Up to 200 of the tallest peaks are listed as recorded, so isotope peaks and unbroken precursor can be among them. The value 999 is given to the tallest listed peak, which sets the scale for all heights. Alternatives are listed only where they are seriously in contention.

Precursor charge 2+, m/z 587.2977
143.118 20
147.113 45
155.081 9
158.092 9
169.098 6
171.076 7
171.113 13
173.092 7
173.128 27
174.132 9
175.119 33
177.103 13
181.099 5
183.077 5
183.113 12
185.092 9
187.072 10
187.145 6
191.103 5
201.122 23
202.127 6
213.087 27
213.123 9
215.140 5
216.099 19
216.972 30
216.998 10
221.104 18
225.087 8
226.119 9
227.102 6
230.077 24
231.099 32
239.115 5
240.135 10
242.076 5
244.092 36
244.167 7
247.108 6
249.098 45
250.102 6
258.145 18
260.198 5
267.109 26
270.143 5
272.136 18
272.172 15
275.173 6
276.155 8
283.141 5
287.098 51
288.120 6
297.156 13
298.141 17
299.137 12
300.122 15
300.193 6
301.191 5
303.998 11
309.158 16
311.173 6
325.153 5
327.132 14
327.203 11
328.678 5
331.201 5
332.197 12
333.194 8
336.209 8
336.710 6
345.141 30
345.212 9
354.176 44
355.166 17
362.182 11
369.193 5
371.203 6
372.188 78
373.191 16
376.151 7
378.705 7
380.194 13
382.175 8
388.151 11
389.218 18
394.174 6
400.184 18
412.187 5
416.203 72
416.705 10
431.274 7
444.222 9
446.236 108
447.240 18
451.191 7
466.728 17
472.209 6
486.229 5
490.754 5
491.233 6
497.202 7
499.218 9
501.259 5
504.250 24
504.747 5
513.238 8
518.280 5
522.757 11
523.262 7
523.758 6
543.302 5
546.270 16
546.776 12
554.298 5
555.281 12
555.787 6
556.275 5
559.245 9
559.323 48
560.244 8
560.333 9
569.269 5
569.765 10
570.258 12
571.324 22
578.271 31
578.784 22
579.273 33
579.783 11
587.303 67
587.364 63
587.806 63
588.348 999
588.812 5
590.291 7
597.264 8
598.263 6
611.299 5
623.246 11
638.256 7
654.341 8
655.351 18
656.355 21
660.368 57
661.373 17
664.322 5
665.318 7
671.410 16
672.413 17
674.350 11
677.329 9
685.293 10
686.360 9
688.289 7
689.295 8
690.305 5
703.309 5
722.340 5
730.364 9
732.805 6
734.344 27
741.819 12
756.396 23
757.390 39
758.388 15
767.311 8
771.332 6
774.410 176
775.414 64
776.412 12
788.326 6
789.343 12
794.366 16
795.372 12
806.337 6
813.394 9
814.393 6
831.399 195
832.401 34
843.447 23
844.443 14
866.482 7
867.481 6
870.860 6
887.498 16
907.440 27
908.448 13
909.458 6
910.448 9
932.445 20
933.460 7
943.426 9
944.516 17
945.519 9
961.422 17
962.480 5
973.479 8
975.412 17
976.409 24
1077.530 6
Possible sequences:
1. GGDGINTIGGGQK [0.99]
Monoisotopic mass: 1172.5786 Da
Mass error: +1.9 ppm
Explained intensity: 22%
Protein's organism: Bos taurus
Observed mass: 1172.581 Da
Residues the ladder does not order: G1-D3
Ions assigned: y1 = 147.113 | y2 = 275.173 | y3 = 332.197 | y4 = 389.218 | y5 = 446.236 | y6 = 559.323 | y7 = 660.368 | y8 = 774.410 | y9 = 887.498 | y10 = 944.516 | b3 = 230.077 | b4 = 287.098 | b5 = 400.184 | y2-NH3 = 258.145 | y4-H2O = 371.203 | y4-NH3 = 372.188 | y8-H2O = 756.396 | y8-NH3 = 757.390 | y8-H2O^2+ = 378.705 | b5-H2O = 382.175 | b6-NH3 = 497.202 | b7-H2O = 597.264 | p-NH3^2+ = 578.784 | y4-NH3 isotope = 373.191 | y5 isotope = 447.240 | y7 isotope = 661.373 | y8-NH3 isotope = 758.388 | y8 isotope = 775.414 | y8 2nd isotope = 776.412 | y10 isotope = 945.519

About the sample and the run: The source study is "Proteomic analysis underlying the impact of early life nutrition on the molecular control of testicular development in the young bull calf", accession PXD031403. The sample was obtained from Bos taurus. Digest: trypsin. The fragmentation method was HCD, and the measurements were made on Q Exactive.